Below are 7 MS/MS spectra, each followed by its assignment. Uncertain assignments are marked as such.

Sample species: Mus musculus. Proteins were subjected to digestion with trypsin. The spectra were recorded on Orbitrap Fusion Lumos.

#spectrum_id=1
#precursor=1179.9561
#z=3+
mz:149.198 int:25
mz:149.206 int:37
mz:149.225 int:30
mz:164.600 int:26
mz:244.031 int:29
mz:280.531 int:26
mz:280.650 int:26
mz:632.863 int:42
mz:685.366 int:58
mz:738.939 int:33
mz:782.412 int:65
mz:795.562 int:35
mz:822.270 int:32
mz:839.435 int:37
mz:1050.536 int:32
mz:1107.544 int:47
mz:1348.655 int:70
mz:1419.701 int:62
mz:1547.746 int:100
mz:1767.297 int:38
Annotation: 685.366: y7, 782.412: y8 +P, 839.435: y9 +G, 1050.536: y11 +PN, 1107.544: y12 +G, 1348.655: y15 +GPS, 1419.701: y16 +A, 1547.746: y18 +GA, 632.863: b7 2+, 738.939: b9 2+ +IV
Rank 1: (+304.21)-GP(+15.99)K(+304.21)GENGIVGP(+15.99)TGSVGAAGPSGPNGPP(+15.99)GPVGSR, very low, 35%

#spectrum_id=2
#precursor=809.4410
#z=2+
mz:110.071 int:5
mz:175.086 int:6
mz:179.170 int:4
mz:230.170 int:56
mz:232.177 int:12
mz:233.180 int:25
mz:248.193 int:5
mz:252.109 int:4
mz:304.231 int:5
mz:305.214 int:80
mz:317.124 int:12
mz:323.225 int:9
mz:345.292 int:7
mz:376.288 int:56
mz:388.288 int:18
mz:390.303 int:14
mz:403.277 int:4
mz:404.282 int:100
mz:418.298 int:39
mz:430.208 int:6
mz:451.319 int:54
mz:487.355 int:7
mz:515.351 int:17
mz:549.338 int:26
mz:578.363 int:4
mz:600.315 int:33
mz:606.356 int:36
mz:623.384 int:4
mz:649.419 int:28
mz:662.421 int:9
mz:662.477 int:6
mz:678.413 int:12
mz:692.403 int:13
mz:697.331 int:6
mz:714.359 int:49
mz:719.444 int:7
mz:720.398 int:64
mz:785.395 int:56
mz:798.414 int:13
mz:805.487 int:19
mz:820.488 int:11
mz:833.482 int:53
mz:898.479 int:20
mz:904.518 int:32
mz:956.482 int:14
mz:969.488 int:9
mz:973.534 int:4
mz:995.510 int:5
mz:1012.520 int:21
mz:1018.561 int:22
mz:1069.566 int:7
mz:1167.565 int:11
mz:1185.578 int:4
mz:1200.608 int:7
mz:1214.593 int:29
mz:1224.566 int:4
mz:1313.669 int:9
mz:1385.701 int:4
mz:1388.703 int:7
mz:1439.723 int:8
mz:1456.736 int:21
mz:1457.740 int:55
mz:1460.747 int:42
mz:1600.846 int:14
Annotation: 451.319: y1 +K[+304.2071], 600.315: y2 +C[+45.9877], 714.359: y3 +N, 785.395: y4 +A, 898.479: y5 +L, 1012.520: y6 +N, 1214.593: y7 +W[+15.9949], 404.282: b1 +[+304.2071]-V, 606.356: b2 +W[+15.9949], 720.398: b3 +N, 833.482: b4 +L, 904.518: b5 +A, 1018.561: b6 +N, 1167.565: b7 +C[+45.9877], 697.331: y3-NH3, 376.288: a1, 578.363: a2, 692.403: a3, 805.487: a4, 317.124: W[+15.9949]N internal, 430.208: W[+15.9949]NL internal, 305.214: whole tag
Rank 1: [+304.2071]-VW[+15.9949]NLANC[+45.9877]K[+304.2071], low, 40%

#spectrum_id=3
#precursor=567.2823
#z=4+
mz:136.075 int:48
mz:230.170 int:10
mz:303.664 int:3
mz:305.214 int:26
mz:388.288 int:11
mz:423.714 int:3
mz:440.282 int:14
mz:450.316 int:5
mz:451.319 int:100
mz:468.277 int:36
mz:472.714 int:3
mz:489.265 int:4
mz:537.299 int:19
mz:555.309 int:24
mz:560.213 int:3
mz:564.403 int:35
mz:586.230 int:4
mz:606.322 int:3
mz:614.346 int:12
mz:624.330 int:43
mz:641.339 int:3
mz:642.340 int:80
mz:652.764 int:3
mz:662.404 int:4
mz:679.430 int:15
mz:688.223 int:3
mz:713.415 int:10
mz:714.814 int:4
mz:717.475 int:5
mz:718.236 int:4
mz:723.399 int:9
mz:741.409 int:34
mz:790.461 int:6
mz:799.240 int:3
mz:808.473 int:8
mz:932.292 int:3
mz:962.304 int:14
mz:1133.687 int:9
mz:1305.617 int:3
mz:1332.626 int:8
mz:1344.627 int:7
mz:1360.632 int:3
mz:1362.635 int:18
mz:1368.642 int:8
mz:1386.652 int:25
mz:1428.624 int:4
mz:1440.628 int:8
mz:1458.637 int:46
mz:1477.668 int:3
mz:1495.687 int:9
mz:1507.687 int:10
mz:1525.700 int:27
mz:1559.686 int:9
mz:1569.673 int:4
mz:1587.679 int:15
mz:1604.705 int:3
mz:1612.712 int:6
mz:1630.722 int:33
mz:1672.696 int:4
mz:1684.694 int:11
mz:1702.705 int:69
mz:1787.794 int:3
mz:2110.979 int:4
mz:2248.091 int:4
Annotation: 451.319: y1 +K(+304.21), 564.403: y2 +L, 679.430: y3 +D, 423.714: y4 2+ +E(+37.95), 1305.617: y9, 1362.635: y10 +G, 1525.700: y11 +Y, 468.277: b1 +(+304.21)-Y, 555.309: b2 +S, 642.340: b3 +S, 741.409: b4 +V, 1587.679: b12, 1702.705: b13 +D, 662.404: y3-NH3, 472.714: y5-NH3 2+, 1344.627: y10-H2O, 1507.687: y11-H2O, 537.299: b2-H2O, 624.330: b3-H2O, 723.399: b4-H2O, 1569.673: b12-H2O, 1684.694: b13-H2O, 440.282: a1, 614.346: a3, 713.415: a4, 1559.686: a12, 136.075: Y immonium, 305.214: whole tag
Rank 1: (+304.21)-YSSVYGASVSDEDLK(+304.21) plus a calcium ion in place of two protons (+37.947 Da), site not determined, fairly high, 90%
From protein: MICOS complex subunit Mic19 (Chchd3, Q9CRB9); Position in protein: 49-63

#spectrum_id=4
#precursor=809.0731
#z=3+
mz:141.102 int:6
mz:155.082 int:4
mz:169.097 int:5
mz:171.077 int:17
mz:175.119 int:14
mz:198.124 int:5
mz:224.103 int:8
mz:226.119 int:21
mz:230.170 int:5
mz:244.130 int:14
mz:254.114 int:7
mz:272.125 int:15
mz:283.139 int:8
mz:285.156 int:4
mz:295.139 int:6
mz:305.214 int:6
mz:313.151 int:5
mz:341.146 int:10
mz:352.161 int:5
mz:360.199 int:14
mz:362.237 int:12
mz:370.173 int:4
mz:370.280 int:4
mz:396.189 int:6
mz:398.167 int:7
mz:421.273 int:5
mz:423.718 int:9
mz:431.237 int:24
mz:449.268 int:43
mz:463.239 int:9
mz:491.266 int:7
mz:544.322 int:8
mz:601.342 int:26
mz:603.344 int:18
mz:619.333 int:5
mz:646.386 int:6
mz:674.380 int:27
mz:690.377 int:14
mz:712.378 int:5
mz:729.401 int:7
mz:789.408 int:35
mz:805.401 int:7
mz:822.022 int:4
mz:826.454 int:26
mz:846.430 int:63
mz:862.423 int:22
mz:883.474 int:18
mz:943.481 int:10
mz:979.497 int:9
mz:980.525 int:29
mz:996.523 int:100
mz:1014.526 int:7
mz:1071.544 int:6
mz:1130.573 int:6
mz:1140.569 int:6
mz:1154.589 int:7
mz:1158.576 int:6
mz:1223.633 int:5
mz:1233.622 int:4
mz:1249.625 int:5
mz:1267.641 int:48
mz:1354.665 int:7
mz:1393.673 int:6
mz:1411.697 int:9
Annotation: 175.119: y1 +R, 360.199: y3 +GQ, 431.237: y4 +A, 544.322: y5 +I, 601.342: y6 +G, 729.401: y7 +Q, 826.454: y8 +P, 883.474: y9 +G, 996.523: y10 +P(+15.99), 1154.589: y12 +GT, 1267.641: y13 +P(+15.99), 1354.665: y14 +S, 1411.697: y15 +G, 362.237: b1 +(+304.21)-G, 449.268: b2 +S, 603.344: b4 +PG, 674.380: b5 +A, 789.408: b6 +D, 846.430: b7 +G, 943.481: b8 +P, 1014.526: b9 +A, 1071.544: b10 +G, 1158.576: b11 +S, 712.378: y7-NH3, 979.497: y10-NH3, 1249.625: y13-H2O, 1393.673: y15-H2O, 1140.569: b11-H2O, 421.273: a2, 646.386: a5, 1130.573: a11, 141.102: PA-CO internal, 155.082: PG internal, 169.097: PA internal, 171.077: P(+15.99)G internal, 198.124: PQ-CO internal, 226.119: PQ internal, 254.114: P(+15.99)GT-H2O internal, 272.125: P(+15.99)GT internal, 283.139: GPQ internal, 313.151: SPGA internal, 341.146: PGAD internal, 396.189: P(+15.99)GPQ internal, 398.167: PGADG internal, 305.214: whole tag
Rank 1: (+304.21)-GSPGADGPAGSP(+15.99)GTP(+15.99)GPQGIAGQR, medium, 75%

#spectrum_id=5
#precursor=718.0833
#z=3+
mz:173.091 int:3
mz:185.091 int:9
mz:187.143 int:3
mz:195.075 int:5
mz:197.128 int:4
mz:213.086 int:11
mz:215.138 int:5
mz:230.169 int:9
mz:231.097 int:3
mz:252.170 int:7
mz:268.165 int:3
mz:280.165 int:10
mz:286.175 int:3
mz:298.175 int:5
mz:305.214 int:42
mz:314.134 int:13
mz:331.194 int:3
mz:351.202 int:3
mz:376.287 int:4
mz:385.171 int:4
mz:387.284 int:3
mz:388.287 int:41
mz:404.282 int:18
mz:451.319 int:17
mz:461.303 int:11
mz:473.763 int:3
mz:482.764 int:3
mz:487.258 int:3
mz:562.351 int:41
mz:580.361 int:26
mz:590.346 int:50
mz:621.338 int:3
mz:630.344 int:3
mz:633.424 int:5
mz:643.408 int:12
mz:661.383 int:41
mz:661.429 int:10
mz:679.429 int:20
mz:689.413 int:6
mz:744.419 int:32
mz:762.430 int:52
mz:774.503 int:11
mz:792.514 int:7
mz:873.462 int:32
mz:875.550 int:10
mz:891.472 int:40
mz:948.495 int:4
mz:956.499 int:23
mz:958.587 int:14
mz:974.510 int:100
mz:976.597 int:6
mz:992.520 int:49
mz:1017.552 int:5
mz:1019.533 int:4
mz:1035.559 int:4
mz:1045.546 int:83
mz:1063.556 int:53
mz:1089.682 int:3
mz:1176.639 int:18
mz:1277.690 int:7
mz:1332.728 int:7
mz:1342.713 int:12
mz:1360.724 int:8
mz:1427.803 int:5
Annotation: 451.319: y1 +K(+304.21), 580.361: y2 +E, 679.429: y3 +V, 792.514: y4 +L, 875.550: y5 +T(-18.01), 976.597: y6 +T, 1089.682: y7 +L, 404.282: b1 +(+304.21)-V, 461.303: b2 +G, 590.346: b3 +E, 661.383: b4 +A, 762.430: b5 +T, 891.472: b6 +E, 992.520: b7 +T, 1063.556: b8 +A, 1176.639: b9 +L, 1277.690: b10 +T, 1360.724: b11 +T(-18.01), 774.503: y4-H2O, 958.587: y6-H2O, 744.419: b5-H2O, 873.462: b6-H2O, 974.510: b7-H2O, 1045.546: b8-H2O, 1342.713: b11-H2O, 376.287: a1, 562.351: a3, 1035.559: a8, 1332.728: a11, 173.091: AT internal, 185.091: TT(-18.01) internal, 187.143: LT-CO internal, 197.128: T(-18.01)L internal, 213.086: TE-H2O internal, 215.138: LT internal, 231.097: TE internal, 268.165: TAL-H2O internal, 280.165: LTT(-18.01)-H2O internal, 286.175: TAL internal, 298.175: LTT(-18.01) internal, 305.214: whole tag
Rank 1: (+304.21)-VGEATETALTT(-18.01)LVEK(+304.21), fairly high, 85%; (+304.21)-VGEATETALT(-18.01)TLVEK(+304.21), very low, 5%
Same sequence; the site is what is uncertain.
Precursor mass error: -0.2 ppm; Explained intensity: 83%; From protein: Sarcoplasmic/endoplasmic reticulum calcium ATPase 1 (Atp2a1, Q8R429); Position in protein: 437-451

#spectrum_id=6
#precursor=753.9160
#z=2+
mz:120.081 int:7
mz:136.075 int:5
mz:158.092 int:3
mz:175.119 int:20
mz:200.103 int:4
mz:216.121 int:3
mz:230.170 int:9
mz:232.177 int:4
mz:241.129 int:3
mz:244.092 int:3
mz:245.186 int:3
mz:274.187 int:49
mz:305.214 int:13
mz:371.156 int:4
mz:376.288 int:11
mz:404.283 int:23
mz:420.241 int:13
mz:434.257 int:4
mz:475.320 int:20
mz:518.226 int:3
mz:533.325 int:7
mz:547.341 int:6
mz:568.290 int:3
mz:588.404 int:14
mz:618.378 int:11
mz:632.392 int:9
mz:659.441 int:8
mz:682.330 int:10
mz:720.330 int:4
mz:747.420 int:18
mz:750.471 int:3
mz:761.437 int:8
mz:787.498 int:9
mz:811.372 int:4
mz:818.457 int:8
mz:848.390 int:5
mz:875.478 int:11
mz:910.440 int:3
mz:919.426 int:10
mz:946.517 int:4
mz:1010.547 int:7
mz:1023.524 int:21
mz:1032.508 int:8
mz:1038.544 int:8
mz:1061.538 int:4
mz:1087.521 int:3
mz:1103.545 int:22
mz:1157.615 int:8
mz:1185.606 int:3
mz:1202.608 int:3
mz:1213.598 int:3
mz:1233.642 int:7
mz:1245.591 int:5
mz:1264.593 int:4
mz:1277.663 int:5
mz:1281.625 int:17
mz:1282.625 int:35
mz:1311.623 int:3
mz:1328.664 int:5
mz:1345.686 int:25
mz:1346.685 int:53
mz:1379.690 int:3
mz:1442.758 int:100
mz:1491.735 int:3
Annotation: 175.119: y1 +R, 274.187: y2 +V, 720.330: y6, 848.390: y7 +Q, 919.426: y8 +A, 1032.508: y9 +I, 1103.545: y10 +A, 404.283: b1 +(+304.21)-V, 475.320: b2 +A, 588.404: b3 +I, 659.441: b4 +A, 787.498: b5 +Q, 1233.642: b9, 158.092: y1-NH3, 376.288: a1, 120.081: F immonium, 305.214: whole tag
Rank 1: (+304.21)-VAIAQFSD(-18.01)DVR, very low, 35%; (+304.21)-VAIAQFSDD(-18.01)VR, very low, 35%; (+304.21)-VAIAQFS(-18.01)DDVR, very low, 20%
Same sequence; the site is what is uncertain.
From protein: Collagen alpha-3(VI) chain (Col6a3, E9PWQ3); Position in protein: 874-884

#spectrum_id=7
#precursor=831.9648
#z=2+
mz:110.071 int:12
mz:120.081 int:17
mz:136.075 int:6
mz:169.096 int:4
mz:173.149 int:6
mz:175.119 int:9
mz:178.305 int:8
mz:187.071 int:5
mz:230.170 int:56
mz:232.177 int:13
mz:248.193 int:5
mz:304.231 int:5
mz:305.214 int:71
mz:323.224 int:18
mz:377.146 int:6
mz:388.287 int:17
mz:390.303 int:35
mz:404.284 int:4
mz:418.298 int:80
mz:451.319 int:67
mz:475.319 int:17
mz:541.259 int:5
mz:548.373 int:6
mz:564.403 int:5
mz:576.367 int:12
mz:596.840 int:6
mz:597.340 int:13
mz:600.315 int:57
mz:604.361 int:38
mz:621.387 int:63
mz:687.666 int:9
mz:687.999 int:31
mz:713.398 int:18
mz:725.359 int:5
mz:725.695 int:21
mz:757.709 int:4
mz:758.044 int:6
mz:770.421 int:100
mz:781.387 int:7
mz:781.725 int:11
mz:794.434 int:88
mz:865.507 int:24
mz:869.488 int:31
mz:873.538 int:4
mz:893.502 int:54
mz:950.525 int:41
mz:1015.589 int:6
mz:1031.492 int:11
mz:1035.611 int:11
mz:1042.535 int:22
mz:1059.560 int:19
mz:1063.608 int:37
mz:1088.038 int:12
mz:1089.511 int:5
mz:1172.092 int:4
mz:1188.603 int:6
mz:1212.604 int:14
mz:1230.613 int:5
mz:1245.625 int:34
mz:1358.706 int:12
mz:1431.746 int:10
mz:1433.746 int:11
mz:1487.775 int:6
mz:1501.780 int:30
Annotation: 451.319: y1 +K[+304.2071], 600.315: y2 +C[+45.9877], 713.398: y3 +L, 770.421: y4 +G, 869.488: y5 +V, 1059.560: y6 +W[+3.9949], 1188.603: y7 +E, 1245.625: y8 +G, 418.298: b1 +[+304.2071]-L, 475.319: b2 +G, 604.361: b3 +E, 794.434: b4 +W[+3.9949], 893.502: b5 +V, 950.525: b6 +G, 1063.608: b7 +L, 1212.604: b8 +C[+45.9877], 1042.535: y6-NH3, 390.303: a1, 576.367: a3, 865.507: a5, 1035.611: a7, 187.071: GE internal, 377.146: GEW[+3.9949] internal, 305.214: whole tag
Rank 1: [+304.2071]-LGEW[+3.9949]VGLC[+45.9877]K[+304.2071], low, 40%